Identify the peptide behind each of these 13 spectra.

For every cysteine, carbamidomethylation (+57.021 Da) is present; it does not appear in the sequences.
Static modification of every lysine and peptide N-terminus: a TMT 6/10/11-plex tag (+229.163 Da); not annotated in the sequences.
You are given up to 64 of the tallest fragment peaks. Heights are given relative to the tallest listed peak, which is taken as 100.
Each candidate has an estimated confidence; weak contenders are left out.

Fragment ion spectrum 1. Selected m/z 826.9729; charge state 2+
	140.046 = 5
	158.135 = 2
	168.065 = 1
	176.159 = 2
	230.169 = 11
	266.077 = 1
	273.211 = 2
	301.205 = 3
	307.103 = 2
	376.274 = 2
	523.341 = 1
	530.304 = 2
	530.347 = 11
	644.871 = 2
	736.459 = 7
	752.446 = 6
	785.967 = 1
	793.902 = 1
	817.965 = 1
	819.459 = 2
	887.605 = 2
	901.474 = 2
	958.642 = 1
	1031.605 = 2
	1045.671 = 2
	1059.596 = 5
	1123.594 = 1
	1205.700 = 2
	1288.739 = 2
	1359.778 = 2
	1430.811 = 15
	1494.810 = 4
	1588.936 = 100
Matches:
  AM(ox)CSAKPGK	90%
Error: -2.8 ppm
Protein match: Uncharacterized protein (NEMVEDRAFT_v1g207976, A7S7G8)
Precursor neutral mass: 1651.931 Da
Labelled peaks:
tag ion	230.169
y3	530.347
b6-CH4SO	1059.596
b1	301.205
y8-CH4SO	1288.739
y1	376.274
a1	273.211
y4	887.605
y7	1205.700
y6	1045.671
b6	1123.594
y5	958.642
p-H2O++	817.965
y6++	523.341

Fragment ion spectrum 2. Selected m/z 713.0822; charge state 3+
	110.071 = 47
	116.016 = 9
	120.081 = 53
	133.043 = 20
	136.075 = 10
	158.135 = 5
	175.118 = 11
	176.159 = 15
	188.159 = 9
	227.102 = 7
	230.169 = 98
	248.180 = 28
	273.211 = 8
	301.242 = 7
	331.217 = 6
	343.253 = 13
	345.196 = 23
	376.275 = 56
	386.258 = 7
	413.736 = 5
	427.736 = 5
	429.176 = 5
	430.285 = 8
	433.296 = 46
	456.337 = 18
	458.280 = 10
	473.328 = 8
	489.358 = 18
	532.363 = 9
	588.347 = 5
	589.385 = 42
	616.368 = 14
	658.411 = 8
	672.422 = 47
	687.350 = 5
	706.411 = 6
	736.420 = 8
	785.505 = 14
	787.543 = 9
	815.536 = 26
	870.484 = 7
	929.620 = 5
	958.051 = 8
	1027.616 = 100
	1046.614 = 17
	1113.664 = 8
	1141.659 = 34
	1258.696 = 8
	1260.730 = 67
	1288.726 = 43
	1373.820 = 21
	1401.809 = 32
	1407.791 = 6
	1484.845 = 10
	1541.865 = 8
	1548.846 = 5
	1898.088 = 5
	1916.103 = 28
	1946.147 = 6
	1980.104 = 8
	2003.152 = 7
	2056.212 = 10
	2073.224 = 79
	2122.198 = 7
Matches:
  DIKPDNFLM(ox)GVGK	99%
Error: +1.2 ppm
Protein match: Casein kinase I isoform alpha (NEMVEDRAFT_v1g161273, A7RPJ6)
Precursor neutral mass: 2136.225 Da
Labelled peaks:
b5	1027.616
tag ion	230.169
a7	1260.730
y1	376.275
imm F	120.081
y5-CH4SO	672.422
y2	433.296
b7	1288.726
y4	589.385
b6	1141.659
b8	1401.809
b3	815.536
b1	345.196
a8	1373.820
y8-CH4SO	1046.614
y6-CH4SO	785.505
b2	458.280
b9-CH4SO	1484.845
y3	532.363
a3	787.543
y5	736.420
a6	1113.664
y10-CH4SO	1258.696
b10-CH4SO	1541.865
a2	430.285
b9	1548.846

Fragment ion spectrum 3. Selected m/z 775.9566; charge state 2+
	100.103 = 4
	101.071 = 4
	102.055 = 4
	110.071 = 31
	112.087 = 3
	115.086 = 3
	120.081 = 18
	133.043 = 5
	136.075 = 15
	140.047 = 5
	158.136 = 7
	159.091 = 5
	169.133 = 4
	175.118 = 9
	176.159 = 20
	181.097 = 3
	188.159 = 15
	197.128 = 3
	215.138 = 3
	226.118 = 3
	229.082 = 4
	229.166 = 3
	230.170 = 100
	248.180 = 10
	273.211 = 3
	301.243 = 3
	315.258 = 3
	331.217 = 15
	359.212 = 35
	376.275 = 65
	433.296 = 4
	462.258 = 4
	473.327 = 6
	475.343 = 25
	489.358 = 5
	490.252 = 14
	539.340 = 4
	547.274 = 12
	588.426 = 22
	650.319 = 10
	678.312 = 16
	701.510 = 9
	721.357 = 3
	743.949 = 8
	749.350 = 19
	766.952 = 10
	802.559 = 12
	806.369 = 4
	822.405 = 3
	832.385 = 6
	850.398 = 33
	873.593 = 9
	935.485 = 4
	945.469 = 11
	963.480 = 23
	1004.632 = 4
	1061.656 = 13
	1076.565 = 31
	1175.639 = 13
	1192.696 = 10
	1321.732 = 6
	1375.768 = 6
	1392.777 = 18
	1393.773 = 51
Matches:
  EMGMATILVK	99%
Error: +0.6 ppm
Protein match: AB hydrolase-1 domain-containing protein (NEMVEDRAFT_v1g237970, A7RFZ6)
Precursor neutral mass: 1549.899 Da
Labelled peaks:
tag ion	230.170
y1	376.275
b1	359.212
b6	850.398
b8	1076.565
y2	475.343
b7	963.480
y3	588.426
b5	749.350
b4	678.312
a1	331.217
b2	490.252
b9	1175.639
y8	1061.656
y5	802.559
b3	547.274
b7-H2O	945.469
p-H2O++	766.952
a4	650.319
y9	1192.696
y6	873.593
y4	701.510
b6-H2O	832.385
a2	462.258
y7	1004.632
a7	935.485
imm E	102.055
internal TI-H2O	197.128
a5	721.357
a6	822.405
internal TI	215.138

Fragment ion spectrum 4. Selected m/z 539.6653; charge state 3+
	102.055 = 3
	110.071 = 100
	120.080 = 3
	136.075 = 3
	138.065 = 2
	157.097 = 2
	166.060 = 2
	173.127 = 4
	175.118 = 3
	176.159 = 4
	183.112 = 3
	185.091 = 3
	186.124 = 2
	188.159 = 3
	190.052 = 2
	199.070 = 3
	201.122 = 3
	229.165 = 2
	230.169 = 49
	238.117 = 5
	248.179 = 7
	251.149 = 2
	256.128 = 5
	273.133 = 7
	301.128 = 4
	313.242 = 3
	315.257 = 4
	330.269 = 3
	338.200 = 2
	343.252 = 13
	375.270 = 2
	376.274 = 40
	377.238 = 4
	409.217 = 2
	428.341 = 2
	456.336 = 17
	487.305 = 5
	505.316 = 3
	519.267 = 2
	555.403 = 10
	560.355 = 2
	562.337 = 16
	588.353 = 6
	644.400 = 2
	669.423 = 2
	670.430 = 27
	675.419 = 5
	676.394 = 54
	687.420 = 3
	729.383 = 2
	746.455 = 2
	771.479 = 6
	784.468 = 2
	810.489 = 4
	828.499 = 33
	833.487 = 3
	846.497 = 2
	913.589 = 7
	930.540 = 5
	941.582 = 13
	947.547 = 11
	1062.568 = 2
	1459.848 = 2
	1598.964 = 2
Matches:
  LIVDTGLHYK	99%
Error: +2.3 ppm
Protein match: DUF885 domain-containing protein (NEMVEDRAFT_v1g208975, A7S9S9)
Precursor neutral mass: 1615.974 Da
Labelled peaks:
imm H	110.071
y3	676.394
tag ion	230.169
y1	376.274
b6	828.499
b4	670.430
b2	456.336
b7	941.582
b1	343.252
y6	947.547
b3	555.403
a7	913.589
internal HY-CO	273.133
b5	771.479
internal HY	301.128
a1	315.257
b6-H2O	810.489
imm Y	136.075
internal LH	251.149
internal TGLH	409.217
a2	428.341
y7	1062.568
y5	846.497

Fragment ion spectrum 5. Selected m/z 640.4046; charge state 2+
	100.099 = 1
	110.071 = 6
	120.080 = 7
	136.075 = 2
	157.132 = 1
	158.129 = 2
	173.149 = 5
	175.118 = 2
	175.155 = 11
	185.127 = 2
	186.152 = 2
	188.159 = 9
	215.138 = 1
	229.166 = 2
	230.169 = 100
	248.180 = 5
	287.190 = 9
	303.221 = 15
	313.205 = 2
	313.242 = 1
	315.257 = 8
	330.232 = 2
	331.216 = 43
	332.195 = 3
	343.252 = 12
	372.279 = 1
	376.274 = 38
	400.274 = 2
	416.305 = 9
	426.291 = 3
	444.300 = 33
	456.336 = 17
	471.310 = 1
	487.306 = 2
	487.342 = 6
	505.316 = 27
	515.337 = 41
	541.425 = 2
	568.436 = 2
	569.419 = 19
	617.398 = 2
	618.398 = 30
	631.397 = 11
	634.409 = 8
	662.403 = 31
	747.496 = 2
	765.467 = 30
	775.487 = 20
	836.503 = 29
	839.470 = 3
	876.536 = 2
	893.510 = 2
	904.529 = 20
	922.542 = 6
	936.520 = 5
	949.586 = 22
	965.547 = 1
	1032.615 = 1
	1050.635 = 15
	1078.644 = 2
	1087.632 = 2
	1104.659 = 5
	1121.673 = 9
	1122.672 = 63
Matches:
  TLAFLEK	99%
Error: -0.5 ppm
Protein match: Uncharacterized protein (NEMVEDRAFT_v1g221377, A7T2H1)
Precursor neutral mass: 1278.795 Da
Labelled peaks:
tag ion	230.169
b1	331.216
b3	515.337
y1	376.274
b2	444.300
b4	662.403
y4	765.467
y3	618.398
y5	836.503
y2	505.316
y6	949.586
b5	775.487
b6	904.529
a1	303.221
p-H2O++	631.397
a2	416.305
a4	634.409
imm F	120.080
a3	487.342
b2-H2O	426.291
internal LAF	332.195
a5	747.496
a6	876.536
y2-H2O	487.306
internal LA	185.127
internal LA-CO	157.132

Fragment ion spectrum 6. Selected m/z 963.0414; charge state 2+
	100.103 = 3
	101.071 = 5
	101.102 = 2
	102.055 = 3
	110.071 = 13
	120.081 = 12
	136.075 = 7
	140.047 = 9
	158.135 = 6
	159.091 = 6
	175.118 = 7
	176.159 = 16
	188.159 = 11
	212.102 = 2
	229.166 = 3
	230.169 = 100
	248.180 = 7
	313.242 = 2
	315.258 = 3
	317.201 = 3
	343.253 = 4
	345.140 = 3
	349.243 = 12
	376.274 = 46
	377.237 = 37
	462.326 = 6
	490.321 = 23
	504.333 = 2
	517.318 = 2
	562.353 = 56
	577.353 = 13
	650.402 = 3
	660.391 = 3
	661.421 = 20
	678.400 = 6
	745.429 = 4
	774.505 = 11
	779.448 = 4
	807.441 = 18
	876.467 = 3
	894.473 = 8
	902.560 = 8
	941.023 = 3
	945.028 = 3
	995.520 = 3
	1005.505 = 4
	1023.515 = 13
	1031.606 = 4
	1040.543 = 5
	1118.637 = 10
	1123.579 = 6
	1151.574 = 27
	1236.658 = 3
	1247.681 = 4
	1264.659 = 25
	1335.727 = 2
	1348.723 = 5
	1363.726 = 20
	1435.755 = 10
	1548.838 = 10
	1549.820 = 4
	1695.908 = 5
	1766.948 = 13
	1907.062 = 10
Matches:
  FLSTESEQLVWK	99%
Error: -1.5 ppm
Protein match: Cytoplasmic dynein 2 heavy chain 1 (NEMVEDRAFT_v1g244113, A7SBE7)
Precursor neutral mass: 1924.068 Da
Labelled peaks:
tag ion	230.169
y2	562.353
y1	376.274
b1	377.237
b8	1151.574
b9	1264.659
b2	490.321
y3	661.421
b10	1363.726
b5	807.441
b3	577.353
b7	1023.515
imm F	120.081
a1	349.243
y4	774.505
y7	1118.637
y10	1435.755
y11	1548.838
y5	902.560
b6	894.473
b4	678.400
a8	1123.579
imm W	159.091
a2	462.326
y9	1348.723
imm Q	101.071
a5	779.448
y6	1031.606
y8	1247.681
b7-H2O	1005.505
imm E	102.055
a9	1236.658
a7	995.520
internal SEQ	345.140
a4	650.402
b4-H2O	660.391
b6-H2O	876.467
a10	1335.727

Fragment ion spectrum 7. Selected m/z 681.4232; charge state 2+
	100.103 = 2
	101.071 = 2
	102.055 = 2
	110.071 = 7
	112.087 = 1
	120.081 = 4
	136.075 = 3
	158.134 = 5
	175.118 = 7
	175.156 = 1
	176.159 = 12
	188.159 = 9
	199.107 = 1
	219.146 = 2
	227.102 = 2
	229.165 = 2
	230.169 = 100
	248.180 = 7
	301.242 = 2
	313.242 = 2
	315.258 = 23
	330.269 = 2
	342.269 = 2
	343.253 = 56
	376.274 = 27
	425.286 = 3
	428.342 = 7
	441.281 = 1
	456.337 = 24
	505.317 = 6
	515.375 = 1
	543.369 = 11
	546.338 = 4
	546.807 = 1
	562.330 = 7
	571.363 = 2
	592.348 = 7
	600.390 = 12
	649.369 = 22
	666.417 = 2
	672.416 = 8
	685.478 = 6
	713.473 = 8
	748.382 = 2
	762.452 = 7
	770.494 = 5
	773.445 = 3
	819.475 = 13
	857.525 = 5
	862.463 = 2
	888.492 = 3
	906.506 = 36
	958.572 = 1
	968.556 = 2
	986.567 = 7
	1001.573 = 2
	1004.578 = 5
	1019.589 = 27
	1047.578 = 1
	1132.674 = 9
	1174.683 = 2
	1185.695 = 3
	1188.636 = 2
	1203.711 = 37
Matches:
  LISGLGSEK	99%
Error: -1.0 ppm
Protein match: AAA+ ATPase domain-containing protein (NEMVEDRAFT_v1g245829, A7SK91)
Precursor neutral mass: 1360.832 Da
Labelled peaks:
tag ion	230.169
b1	343.253
y7	906.506
y8	1019.589
y1	376.274
b2	456.337
a1	315.258
y4	649.369
y6	819.475
b4	600.390
b3	543.369
b5	713.473
p-H2O++	672.416
y3	592.348
b8	986.567
y5	762.452
a2	428.342
a5	685.478
y2	505.317
b6	770.494
b7	857.525
y7-H2O	888.492
imm E	102.055
y8-H2O	1001.573
b8-H2O	968.556
a8	958.572
a3	515.375

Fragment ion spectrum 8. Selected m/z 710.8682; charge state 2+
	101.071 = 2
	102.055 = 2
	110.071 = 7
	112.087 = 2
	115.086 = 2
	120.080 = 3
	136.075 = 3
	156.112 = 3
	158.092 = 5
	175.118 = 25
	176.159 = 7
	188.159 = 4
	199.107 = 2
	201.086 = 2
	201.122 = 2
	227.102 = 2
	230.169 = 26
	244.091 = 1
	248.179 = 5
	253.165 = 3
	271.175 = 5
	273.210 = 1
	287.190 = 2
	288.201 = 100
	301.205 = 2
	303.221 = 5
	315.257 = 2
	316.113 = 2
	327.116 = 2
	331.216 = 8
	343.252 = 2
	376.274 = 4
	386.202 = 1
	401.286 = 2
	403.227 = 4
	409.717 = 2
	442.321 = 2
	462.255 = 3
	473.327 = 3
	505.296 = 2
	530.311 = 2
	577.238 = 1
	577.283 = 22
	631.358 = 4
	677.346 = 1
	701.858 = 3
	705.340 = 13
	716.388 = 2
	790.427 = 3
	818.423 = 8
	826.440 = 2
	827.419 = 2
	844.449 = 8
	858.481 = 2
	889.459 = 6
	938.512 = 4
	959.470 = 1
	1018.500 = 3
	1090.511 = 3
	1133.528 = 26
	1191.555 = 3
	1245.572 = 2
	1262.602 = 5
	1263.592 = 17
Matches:
  TMDQLAEDIR	99%
Error: -0.9 ppm
Protein match: PKD domain-containing protein (NEMVEDRAFT_v1g245806, A7SK47)
Precursor neutral mass: 1419.722 Da
Labelled peaks:
y2	288.201
tag ion	230.169
b8	1133.528
y1	175.118
b3	577.283
b4	705.340
b5	818.423
b1	331.216
y7	844.449
b6	889.459
y1-NH3	158.092
y2-NH3	271.175
a1	303.221
y3	403.227
b2	462.255
y9	1090.511
b7	1018.500
p-H2O++	701.858
a5	790.427
imm R-NH3	112.087
internal AE	201.086
y7-NH3	827.419
internal AED	316.113
y7-H2O	826.440
imm E	102.055
imm Q	101.071
y6	716.388
y3-NH3	386.202
a4	677.346
y8	959.470
internal DQ	244.091

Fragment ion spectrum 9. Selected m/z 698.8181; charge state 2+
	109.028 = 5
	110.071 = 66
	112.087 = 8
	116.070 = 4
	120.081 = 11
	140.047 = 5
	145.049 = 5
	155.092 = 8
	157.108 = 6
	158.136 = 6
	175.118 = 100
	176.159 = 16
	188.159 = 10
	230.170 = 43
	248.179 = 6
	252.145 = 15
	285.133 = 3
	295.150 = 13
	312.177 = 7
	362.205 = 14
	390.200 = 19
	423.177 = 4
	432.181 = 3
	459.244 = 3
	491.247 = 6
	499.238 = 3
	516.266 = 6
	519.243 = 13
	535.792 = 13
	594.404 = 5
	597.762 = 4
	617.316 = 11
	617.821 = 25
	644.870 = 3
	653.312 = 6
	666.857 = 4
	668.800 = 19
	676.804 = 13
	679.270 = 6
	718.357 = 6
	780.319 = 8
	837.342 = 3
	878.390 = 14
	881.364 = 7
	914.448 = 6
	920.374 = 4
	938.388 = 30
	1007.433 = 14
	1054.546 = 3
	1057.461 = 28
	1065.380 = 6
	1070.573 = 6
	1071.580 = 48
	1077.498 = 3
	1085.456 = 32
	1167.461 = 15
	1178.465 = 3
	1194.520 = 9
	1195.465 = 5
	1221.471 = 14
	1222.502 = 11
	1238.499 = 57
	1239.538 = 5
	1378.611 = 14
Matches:
  CECTTGFHR	99%
Error: -0.7 ppm
Protein match: Ig-like domain-containing protein (NEMVEDRAFT_v1g247910, A7SXA1)
Precursor neutral mass: 1395.622 Da
Labelled peaks:
y1	175.118
imm H	110.071
tag ion	230.170
b7	1085.456
b6	938.388
a7	1057.461
b1	390.200
y8	1007.433
y7	878.390
a1	362.205
b2	519.243
y2-NH3	295.150
imm F	120.081
y5	617.316
imm R-NH3	112.087
b4	780.319
y2	312.177
b5	881.364
y4	516.266
b3	679.270
y1-H2O	157.108
a2	491.247
y6	718.357
b6-H2O	920.374
y3	459.244
internal FH	285.133
y4-NH3	499.238

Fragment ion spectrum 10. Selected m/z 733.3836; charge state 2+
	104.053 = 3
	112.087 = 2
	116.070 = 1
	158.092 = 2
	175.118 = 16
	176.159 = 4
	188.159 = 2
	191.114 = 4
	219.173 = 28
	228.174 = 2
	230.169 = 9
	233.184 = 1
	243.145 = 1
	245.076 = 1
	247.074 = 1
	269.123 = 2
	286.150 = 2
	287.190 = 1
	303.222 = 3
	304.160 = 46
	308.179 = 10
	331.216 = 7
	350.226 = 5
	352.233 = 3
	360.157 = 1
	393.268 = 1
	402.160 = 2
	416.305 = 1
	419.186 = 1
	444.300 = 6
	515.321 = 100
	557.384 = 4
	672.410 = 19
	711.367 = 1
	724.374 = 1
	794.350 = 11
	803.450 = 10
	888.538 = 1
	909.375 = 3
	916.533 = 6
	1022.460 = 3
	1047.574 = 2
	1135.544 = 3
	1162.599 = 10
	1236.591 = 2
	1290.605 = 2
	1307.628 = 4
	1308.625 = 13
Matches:
  TLLDMLMDER	99%
Error: +0.5 ppm
Protein match: Gamma-tubulin complex component (NEMVEDRAFT_v1g90458, A7RR43)
Precursor neutral mass: 1464.753 Da
Labelled peaks:
y2	304.160
b4	672.410
y1	175.118
y6	794.350
b5	803.450
b8	1162.599
tag ion	230.169
b1	331.216
b2	444.300
b6	916.533
b3	557.384
y9	1135.544
imm M	104.053
y7	909.375
a1	303.222
y8	1022.460
b7	1047.574
y1-NH3	158.092
y2-H2O	286.150
imm R-NH3	112.087
y3-NH3	402.160
a2	416.305
p-H2O++	724.374
internal LDM	360.157
y3	419.186
internal DM	247.074
internal DE	245.076
a6	888.538

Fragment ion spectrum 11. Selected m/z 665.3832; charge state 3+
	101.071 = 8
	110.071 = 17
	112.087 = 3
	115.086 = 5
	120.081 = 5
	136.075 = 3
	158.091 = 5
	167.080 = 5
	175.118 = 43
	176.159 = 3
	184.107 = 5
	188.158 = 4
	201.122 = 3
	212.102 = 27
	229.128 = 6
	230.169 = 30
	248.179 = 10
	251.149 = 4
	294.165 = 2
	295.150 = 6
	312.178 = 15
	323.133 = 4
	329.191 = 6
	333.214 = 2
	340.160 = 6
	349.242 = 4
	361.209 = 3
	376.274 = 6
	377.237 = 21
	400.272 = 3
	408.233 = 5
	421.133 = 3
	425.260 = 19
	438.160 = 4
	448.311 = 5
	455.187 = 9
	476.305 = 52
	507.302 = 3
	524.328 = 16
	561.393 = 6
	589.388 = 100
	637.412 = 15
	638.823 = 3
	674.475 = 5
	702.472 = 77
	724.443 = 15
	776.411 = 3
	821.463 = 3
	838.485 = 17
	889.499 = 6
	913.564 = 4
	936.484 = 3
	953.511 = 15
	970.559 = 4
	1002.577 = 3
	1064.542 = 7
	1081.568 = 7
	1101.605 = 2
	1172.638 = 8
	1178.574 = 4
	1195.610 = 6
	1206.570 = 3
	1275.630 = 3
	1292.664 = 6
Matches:
  FVLLPNQDNSLVLHR	99%
Error: -1.7 ppm
Protein match: VIT domain-containing protein (NEMVEDRAFT_v1g199885, A7RNW5)
Precursor neutral mass: 1993.128 Da
Labelled peaks:
b3	589.388
b4	702.472
b2	476.305
y1	175.118
tag ion	230.169
internal PN	212.102
b1	377.237
y3	425.260
y7	838.485
imm H	110.071
y4	524.328
y8	953.511
y5	637.412
y2	312.178
y6	724.443
internal PNQD	455.187
imm Q	101.071
y9	1081.568
y9-NH3	1064.542
internal PNQ	340.160
y11	1292.664
a3	561.393
y2-NH3	295.150
y10	1195.610
a2	448.311
internal PN-CO	184.107
y1-NH3	158.091
a4	674.475
y3-NH3	408.233
imm F	120.081
b6	913.564
a1	349.242
internal LH	251.149
imm R-NH3	112.087
y7-NH3	821.463
y8-NH3	936.484
y11-NH3	1275.630
y4-NH3	507.302
internal SL	201.122
y2-H2O	294.165

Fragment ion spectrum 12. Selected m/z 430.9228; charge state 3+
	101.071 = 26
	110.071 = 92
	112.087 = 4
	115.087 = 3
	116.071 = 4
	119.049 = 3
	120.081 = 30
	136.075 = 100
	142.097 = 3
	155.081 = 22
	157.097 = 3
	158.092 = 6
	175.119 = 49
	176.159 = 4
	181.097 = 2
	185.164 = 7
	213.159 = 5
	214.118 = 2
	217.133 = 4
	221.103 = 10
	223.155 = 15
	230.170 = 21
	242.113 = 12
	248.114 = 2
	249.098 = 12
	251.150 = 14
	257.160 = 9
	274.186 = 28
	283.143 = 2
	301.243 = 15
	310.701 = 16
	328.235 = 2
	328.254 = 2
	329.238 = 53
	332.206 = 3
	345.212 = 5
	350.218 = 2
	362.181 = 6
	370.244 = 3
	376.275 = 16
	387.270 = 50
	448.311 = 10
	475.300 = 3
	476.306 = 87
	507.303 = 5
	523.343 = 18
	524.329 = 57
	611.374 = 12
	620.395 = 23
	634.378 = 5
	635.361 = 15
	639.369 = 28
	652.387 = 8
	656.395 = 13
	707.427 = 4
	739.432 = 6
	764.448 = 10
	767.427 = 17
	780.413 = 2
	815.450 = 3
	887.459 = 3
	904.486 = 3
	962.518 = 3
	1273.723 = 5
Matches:
  VFYQHIVR	99%
Error: +1.4 ppm
Protein match: Endoplasmic reticulum metallopeptidase 1 (NEMVEDRAFT_v1g238593, A7RIR1)
Precursor neutral mass: 1289.747 Da
Labelled peaks:
imm Y	136.075
imm H	110.071
b2	476.306
y4	524.329
b1	329.238
y3	387.270
y1	175.119
imm F	120.081
y2	274.186
b3	639.369
imm Q	101.071
tag ion	230.170
b4	767.427
a1	301.243
y5-NH3	635.361
internal HI-CO	223.155
internal HI	251.150
a3	611.374
a2	448.311
y2-NH3	257.160
y5	652.387
internal IV-CO	185.164
y1-NH3	158.092
a4	739.432
internal IV	213.159
y4-NH3	507.303
imm R-NH3	112.087
b5	904.486
y3-NH3	370.244
b5-NH3	887.459
y6	815.450
y7	962.518
internal HIV	350.218

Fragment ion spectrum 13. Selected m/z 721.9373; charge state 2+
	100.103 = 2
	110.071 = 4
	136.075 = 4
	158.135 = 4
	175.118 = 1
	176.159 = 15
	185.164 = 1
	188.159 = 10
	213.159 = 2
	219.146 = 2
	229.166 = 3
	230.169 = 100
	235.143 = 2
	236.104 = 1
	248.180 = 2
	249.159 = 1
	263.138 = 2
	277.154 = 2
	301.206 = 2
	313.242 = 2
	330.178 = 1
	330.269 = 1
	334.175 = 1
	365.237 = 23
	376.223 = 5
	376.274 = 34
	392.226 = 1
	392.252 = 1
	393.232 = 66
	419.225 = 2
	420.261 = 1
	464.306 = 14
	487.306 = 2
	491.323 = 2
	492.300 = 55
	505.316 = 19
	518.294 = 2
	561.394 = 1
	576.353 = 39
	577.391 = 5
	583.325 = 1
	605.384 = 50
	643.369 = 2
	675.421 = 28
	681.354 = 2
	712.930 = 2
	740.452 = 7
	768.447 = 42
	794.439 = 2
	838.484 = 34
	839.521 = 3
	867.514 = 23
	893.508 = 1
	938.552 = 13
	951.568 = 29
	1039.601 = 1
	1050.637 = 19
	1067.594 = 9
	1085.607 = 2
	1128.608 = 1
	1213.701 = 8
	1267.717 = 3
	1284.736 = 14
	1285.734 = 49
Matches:
  YVLYVAEK	99%
Error: +1.0 ppm
Protein match: acylaminoacyl-peptidase (NEMVEDRAFT_v1g167135, A7S6Q1)
Precursor neutral mass: 1441.860 Da
Labelled peaks:
tag ion	230.169
b1	393.232
b2	492.300
b3	605.384
b4	768.447
y3	576.353
y5	838.484
y1	376.274
y6	951.568
y4	675.421
b5	867.514
a1	365.237
y2	505.316
y7	1050.637
a2	464.306
b6	938.552
b7	1067.594
a4	740.452
internal VLY	376.223
a3	577.391
imm Y	136.075
a5	839.521
p-H2O++	712.930
internal VL	213.159
internal YV	263.138
y2-H2O	487.306
internal LY	277.154
internal YV-CO	235.143
a7	1039.601
internal YVA	334.175
internal LY-CO	249.159
internal VL-CO	185.164

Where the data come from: Taxon: Nematostella vectensis. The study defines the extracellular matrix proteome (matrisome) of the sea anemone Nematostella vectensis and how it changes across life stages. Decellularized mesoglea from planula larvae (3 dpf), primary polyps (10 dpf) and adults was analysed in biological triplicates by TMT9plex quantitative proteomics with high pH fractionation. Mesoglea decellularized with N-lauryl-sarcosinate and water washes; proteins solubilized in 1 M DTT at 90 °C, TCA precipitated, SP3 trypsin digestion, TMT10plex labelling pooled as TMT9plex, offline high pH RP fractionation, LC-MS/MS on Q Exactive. Enzyme: trypsin. Which instrument? Q Exactive.